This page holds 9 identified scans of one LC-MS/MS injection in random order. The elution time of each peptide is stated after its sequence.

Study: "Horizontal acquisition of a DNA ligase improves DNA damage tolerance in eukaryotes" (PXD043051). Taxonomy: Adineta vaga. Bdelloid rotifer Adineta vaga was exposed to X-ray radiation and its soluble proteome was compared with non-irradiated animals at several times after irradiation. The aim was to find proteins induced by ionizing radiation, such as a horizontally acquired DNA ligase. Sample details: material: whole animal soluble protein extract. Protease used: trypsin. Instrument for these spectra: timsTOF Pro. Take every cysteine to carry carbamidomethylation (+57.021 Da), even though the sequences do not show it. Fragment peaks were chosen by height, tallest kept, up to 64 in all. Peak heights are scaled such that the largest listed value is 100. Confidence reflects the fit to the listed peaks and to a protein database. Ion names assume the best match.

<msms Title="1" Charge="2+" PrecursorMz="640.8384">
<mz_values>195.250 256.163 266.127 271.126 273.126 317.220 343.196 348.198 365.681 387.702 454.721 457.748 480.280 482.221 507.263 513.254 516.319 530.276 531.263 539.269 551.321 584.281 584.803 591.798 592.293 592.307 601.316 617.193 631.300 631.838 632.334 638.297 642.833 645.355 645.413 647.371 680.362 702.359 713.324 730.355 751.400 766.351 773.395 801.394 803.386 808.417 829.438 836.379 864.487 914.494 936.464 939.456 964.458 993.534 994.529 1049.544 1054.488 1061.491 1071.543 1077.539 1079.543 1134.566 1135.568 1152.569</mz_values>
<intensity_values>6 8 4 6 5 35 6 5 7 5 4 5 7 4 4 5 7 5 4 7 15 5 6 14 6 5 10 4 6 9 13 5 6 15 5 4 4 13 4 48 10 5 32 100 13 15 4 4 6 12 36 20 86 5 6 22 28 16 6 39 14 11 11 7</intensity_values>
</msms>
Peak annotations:
| m/z | ion |
|---|---|
| 317.220 | y3 +LGK |
| 480.280 | y4 +Y |
| 551.321 | y5 +A |
| 680.362 | y6 +E |
| 751.400 | y7 +A |
| 864.487 | y8 +I |
| 993.534 | y9 +E |
| 530.276 | b4 |
| 601.316 | b5 +A |
| 730.355 | b6 +E |
| 365.681 | b6++ |
| 801.394 | b7 +A |
| 964.458 | b8 +Y |
| 1077.539 | b9 +L |
| 539.269 | b9++ |
| 1134.566 | b10 +G |
| 271.126 | b2-NH3 |
| 513.254 | b4-NH3 |
| 584.281 | b5-NH3 |
| 713.324 | b6-NH3 |
| 702.359 | a6 |
| 773.395 | a7 |
| 936.464 | a8 |
| 1049.544 | a9 |
| 631.838 | precursor-H2O++ |
| 632.334 | precursor-NH3++ |
| 994.529 | y9 M+1 |
| 1135.568 | b10 M+1 |
Best match: MREIAEAYLGK
P(correct): 0.99
Eluted at 33.8 min

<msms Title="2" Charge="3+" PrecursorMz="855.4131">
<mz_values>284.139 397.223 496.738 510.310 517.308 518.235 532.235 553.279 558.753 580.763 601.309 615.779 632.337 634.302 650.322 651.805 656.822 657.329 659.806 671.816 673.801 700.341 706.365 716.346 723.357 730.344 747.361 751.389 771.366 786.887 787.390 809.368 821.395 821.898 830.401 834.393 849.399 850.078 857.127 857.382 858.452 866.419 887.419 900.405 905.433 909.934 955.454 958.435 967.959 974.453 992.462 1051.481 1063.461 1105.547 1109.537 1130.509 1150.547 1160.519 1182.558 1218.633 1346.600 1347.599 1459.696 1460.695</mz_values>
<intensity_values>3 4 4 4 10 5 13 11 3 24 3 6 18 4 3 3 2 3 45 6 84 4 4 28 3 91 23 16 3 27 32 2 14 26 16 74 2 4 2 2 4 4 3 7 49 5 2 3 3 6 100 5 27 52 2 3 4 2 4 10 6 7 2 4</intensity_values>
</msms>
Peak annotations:
| m/z | ion |
|---|---|
| 517.308 | y4 |
| 632.337 | y5 +D |
| 747.361 | y6 +D |
| 834.393 | y7 +S |
| 905.433 | y8 +A |
| 992.462 | y9 +S |
| 496.738 | y9++ |
| 1105.547 | y10 +I |
| 553.279 | y10++ |
| 1218.633 | y11 +I |
| 751.389 | y13++ +PW |
| 634.302 | b5 |
| 771.366 | b6 +H |
| 900.405 | b7 +E |
| 1063.461 | b8 +Y |
| 532.235 | b8++ |
| 1160.519 | b9 +P |
| 580.763 | b9++ |
| 1346.600 | b10 +W |
| 673.801 | b10++ |
| 1459.696 | b11 +I |
| 730.344 | b11++ |
| 786.887 | b12++ +I |
| 830.401 | b13++ +S |
| 887.419 | y8-H2O |
| 974.453 | y9-H2O |
| 601.309 | y11-NH3++ |
| 821.395 | b13-H2O++ |
| 1130.509 | b19-NH3++ |
| 849.399 | precursor-H2O+++ |
| 284.139 | int. PW |
| 397.223 | int. PWI |
| 510.310 | int. PWII |
| 787.390 | b12++ M+1 |
| 821.898 | b13-H2O++ M+1 |
| 1347.599 | b10 M+1 |
| 1460.695 | b11 M+1 |
Best match: TTFFHHEYPWIISASDDQTIR
P(correct): 0.99
Eluted at 67.3 min

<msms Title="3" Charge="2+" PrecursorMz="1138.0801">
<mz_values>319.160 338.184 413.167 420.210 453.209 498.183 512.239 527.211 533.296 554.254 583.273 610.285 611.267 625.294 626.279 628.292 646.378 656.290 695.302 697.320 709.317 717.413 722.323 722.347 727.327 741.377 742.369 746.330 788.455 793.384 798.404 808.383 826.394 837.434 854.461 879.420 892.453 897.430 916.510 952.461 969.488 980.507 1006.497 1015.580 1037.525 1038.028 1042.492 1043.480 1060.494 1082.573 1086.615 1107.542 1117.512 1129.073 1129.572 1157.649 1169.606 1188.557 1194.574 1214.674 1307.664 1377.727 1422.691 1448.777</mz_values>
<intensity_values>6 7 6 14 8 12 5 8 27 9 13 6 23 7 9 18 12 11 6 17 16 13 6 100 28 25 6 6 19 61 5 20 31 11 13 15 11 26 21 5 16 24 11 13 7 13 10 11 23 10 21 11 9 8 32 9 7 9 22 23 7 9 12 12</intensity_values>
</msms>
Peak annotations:
| m/z | ion |
|---|---|
| 319.160 | y3 +GDK |
| 420.210 | y4 +T |
| 533.296 | y5 +L |
| 646.378 | y6 +I |
| 717.413 | y7 +A |
| 788.455 | y8 +A |
| 916.510 | y9 +Q |
| 1015.580 | y10 +V |
| 1086.615 | y11 +A |
| 1157.649 | y12 +A |
| 1214.674 | y13 +G |
| 1377.727 | y14 +Y |
| 1448.777 | y15 +A |
| 980.507 | y20++ |
| 1037.525 | y21++ +N |
| 656.290 | b6 |
| 727.327 | b7 +A |
| 826.394 | b8 +V |
| 897.430 | b9 +A |
| 1060.494 | b10 +Y |
| 1117.512 | b11 +G |
| 1188.557 | b12 +A |
| 709.317 | b7-H2O |
| 808.383 | b8-H2O |
| 879.420 | b9-H2O |
| 1042.492 | b10-H2O |
| 1043.480 | b10-NH3 |
| 628.292 | a6 |
| 798.404 | a8 |
| 1129.073 | precursor-NH3++ |
| 413.167 | int. PDEA |
| 512.239 | int. PDEAV |
| 583.273 | int. PDEAVA |
| 1038.028 | y21++ M+1 |
| 1129.572 | precursor-NH3++ M+1 |
Best match: SINPDEAVAYGAAVQAAILTGDK isolated at M+1
P(correct): 0.90
Eluted at 87.0 min

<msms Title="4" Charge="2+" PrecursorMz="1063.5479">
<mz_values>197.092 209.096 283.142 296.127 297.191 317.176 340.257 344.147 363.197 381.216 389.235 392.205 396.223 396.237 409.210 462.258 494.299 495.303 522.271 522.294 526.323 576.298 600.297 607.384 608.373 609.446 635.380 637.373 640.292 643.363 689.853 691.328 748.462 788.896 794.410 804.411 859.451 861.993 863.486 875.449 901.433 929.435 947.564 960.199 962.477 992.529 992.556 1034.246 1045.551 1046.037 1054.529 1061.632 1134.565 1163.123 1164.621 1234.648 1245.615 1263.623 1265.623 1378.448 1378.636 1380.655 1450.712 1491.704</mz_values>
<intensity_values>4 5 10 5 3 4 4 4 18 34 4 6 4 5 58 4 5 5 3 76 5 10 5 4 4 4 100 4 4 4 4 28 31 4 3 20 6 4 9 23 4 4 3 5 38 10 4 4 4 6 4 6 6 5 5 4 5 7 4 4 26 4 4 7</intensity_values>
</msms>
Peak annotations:
| m/z | ion |
|---|---|
| 462.258 | y4 |
| 576.298 | y5 +N |
| 691.328 | y6 +D |
| 804.411 | y7 +L |
| 875.449 | y8 +A |
| 962.477 | y9 +S |
| 1134.565 | y11 +AT |
| 1263.623 | y12 +E |
| 1378.636 | y13 +D |
| 1491.704 | y14 +L |
| 859.451 | y16++ +LL |
| 209.096 | b2 +[Gln->pyro-Glu]-QP |
| 296.127 | b3 +S |
| 409.210 | b4 +I |
| 522.294 | b5 +L |
| 635.380 | b6 +L |
| 748.462 | b7 +L |
| 863.486 | b8 +D |
| 992.529 | b9 +E |
| 1164.621 | b11 +AT |
| 1245.615 | y12-H2O |
| 1045.551 | b10-H2O |
| 381.216 | a4 |
| 494.299 | a5 |
| 607.384 | a6 |
| 1054.529 | precursor-H2O++ |
Best match: [Gln->pyro-Glu]-QPSILLLDEATSALDNVSEK
P(correct): 0.99
Eluted at 99.5 min

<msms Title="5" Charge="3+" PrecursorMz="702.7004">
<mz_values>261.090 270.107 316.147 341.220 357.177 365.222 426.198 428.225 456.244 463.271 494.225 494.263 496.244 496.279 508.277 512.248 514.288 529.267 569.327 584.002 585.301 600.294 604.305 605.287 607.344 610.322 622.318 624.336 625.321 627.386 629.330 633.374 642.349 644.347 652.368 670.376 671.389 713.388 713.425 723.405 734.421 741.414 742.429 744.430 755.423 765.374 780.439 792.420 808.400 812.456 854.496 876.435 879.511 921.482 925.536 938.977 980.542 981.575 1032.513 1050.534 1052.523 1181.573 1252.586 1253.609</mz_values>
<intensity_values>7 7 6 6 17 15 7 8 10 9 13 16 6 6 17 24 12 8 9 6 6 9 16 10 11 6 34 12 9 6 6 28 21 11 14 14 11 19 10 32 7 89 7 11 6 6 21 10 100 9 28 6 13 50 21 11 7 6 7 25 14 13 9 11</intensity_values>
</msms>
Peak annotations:
| m/z | ion |
|---|---|
| 365.222 | y3 +AFK |
| 494.263 | y4 +E |
| 622.318 | y5 +Q |
| 808.400 | y6 +W |
| 921.482 | y7 +L |
| 1050.534 | y8 +E |
| 1181.573 | y9 +M |
| 1252.586 | y10 +A |
| 341.220 | b3 +LVQ |
| 569.327 | b5 +LD |
| 670.376 | b6 +T |
| 741.414 | b7 +A |
| 854.496 | b8 +I |
| 925.536 | b9 +A |
| 604.305 | y5-H2O |
| 605.287 | y5-NH3 |
| 1032.513 | y8-H2O |
| 938.977 | y16-NH3++ |
| 652.368 | b6-H2O |
| 723.405 | b7-H2O |
| 261.090 | int. ME |
| 357.177 | int. QLD |
| 456.244 | int. VQLD |
Best match: LVQLDTAIAMELWQEAFK
P(correct): 0.99
Eluted at 98.4 min

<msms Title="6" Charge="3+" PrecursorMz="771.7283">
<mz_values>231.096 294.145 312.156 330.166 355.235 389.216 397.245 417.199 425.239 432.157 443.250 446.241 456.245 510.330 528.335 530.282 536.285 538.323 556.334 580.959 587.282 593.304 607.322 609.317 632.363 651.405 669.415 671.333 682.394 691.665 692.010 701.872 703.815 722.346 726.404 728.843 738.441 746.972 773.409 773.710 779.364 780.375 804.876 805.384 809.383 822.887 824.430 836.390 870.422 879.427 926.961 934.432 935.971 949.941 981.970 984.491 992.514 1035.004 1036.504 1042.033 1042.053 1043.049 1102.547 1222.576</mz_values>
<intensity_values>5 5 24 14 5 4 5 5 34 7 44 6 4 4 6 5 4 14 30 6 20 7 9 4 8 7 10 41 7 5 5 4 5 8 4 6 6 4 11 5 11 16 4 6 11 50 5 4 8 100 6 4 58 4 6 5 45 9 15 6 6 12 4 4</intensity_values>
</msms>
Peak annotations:
| m/z | ion |
|---|---|
| 389.216 | y3 +NQK |
| 536.285 | y4 +F |
| 607.322 | y5 +A |
| 722.346 | y6 +D |
| 809.383 | y7 +S |
| 1036.504 | y9 +NI |
| 587.282 | y10++ +H |
| 671.333 | y12++ +PA |
| 728.843 | y13++ +D |
| 779.364 | y14++ +T |
| 822.887 | y15++ +S |
| 879.427 | y16++ +L |
| 935.971 | y17++ +I |
| 992.514 | y18++ +L |
| 1042.053 | y19++ +V |
| 231.096 | b2 +ET |
| 330.166 | b3 +V |
| 443.250 | b4 +L |
| 556.334 | b5 +I |
| 669.415 | b6 +L |
| 870.422 | y16-H2O++ |
| 926.961 | y17-H2O++ |
| 312.156 | b3-H2O |
| 425.239 | b4-H2O |
| 538.323 | b5-H2O |
| 651.405 | b6-H2O |
| 738.441 | b7-H2O |
| 417.199 | int. LSTD |
Best match: ETVLILSTDPAHNISDAFNQK
P(correct): 0.99
Eluted at 74.3 min

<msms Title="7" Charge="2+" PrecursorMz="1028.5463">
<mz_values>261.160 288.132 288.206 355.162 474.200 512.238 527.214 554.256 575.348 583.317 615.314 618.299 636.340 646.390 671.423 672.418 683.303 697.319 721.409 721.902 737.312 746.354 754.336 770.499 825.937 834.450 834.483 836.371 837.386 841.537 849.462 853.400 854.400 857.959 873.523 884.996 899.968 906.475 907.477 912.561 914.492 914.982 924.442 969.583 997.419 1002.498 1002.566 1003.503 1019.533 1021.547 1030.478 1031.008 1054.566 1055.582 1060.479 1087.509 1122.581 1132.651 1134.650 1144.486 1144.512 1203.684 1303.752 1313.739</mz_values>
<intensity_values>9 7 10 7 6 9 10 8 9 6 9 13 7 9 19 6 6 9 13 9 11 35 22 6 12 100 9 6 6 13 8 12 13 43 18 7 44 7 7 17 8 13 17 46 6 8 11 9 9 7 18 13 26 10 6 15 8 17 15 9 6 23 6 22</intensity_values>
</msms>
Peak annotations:
| m/z | ion |
|---|---|
| 288.206 | y2 +LR |
| 671.423 | y6 |
| 770.499 | y7 +V |
| 841.537 | y8 +A |
| 912.561 | y9 +A |
| 969.583 | y10 +G |
| 1132.651 | y11 +Y |
| 1203.684 | y12 +A |
| 857.959 | y17++ |
| 914.982 | y18++ +N |
| 554.256 | b5 |
| 683.303 | b6 +E |
| 754.336 | b7 +A |
| 853.400 | b8 +V |
| 924.442 | b9 +A |
| 1087.509 | b10 +Y |
| 1144.512 | b11 +G |
| 849.462 | y17-NH3++ |
| 906.475 | y18-NH3++ |
| 737.312 | b7-NH3 |
| 836.371 | b8-NH3 |
| 1019.533 | precursor-H2O++ |
| 512.238 | int. PDEAV |
| 854.400 | b8 M+1 |
Best match: NINPDEAVAYGAAVQAAILR
P(correct): 0.99
Eluted at 84.4 min

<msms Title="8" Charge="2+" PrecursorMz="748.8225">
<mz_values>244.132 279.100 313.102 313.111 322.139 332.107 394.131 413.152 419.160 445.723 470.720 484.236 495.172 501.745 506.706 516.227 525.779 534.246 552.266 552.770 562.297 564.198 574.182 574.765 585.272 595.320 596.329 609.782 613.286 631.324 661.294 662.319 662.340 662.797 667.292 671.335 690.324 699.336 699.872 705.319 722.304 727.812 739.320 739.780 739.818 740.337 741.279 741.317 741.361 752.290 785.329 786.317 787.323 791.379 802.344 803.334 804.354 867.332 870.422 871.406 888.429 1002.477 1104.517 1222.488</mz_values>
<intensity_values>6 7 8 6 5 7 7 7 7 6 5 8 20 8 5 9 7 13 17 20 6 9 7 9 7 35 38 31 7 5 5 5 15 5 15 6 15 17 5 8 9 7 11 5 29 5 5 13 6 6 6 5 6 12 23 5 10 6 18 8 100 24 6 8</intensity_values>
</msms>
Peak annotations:
| m/z | ion |
|---|---|
| 534.246 | y4 |
| 662.340 | y5 +K |
| 791.379 | y6 +E |
| 888.429 | y7 +P |
| 1002.477 | y8 +N |
| 501.745 | y8++ |
| 552.266 | y9++ +T |
| 609.782 | y10++ +D |
| 667.292 | y11++ +D |
| 279.100 | b2 +YD |
| 394.131 | b3 +D |
| 495.172 | b4 +T |
| 516.227 | y4-H2O |
| 870.422 | y7-H2O |
| 871.406 | y7-NH3 |
| 739.818 | precursor-H2O++ |
| 613.286 | int. PEKEE |
| 552.770 | y9++ M+1 |
Best match: YDDTNPEKEEEK
P(correct): 0.99
Eluted at 9.2 min

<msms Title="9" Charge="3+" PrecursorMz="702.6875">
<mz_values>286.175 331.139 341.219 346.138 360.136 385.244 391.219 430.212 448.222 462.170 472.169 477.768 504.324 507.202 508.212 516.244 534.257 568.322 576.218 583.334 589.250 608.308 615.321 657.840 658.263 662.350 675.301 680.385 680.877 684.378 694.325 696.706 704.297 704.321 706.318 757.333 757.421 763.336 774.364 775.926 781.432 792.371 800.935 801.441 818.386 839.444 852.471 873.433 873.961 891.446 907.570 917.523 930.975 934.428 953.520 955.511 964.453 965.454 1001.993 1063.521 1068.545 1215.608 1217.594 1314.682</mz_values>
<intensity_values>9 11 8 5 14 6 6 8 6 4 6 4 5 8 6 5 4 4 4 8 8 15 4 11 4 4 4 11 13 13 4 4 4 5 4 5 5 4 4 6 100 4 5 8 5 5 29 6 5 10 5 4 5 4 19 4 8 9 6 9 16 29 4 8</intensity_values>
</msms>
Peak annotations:
| m/z | ion |
|---|---|
| 583.334 | y5 |
| 684.378 | y6 +T |
| 781.432 | y7 +P |
| 391.219 | y7++ |
| 852.471 | y8 +A |
| 953.520 | y9 +T |
| 1068.545 | y10 +D |
| 1215.608 | y11 +F |
| 608.308 | y11++ |
| 1314.682 | y12 +V |
| 657.840 | y12++ |
| 873.961 | y16++ |
| 930.975 | y17++ +N |
| 360.136 | b3 +NMN |
| 507.202 | b4 +F |
| 792.371 | b7 +SVV |
| 891.446 | b8 +V |
| 576.218 | b5-H2O |
| 675.301 | b6-H2O |
| 774.364 | b7-H2O |
| 873.433 | b8-H2O |
| 286.175 | int. SVV |
| 385.244 | int. SVVV |
| 448.222 | int. NFSV |
Best match: NMNFSVVVFDTAPTGHTLR
P(correct): 0.99
Eluted at 70.1 min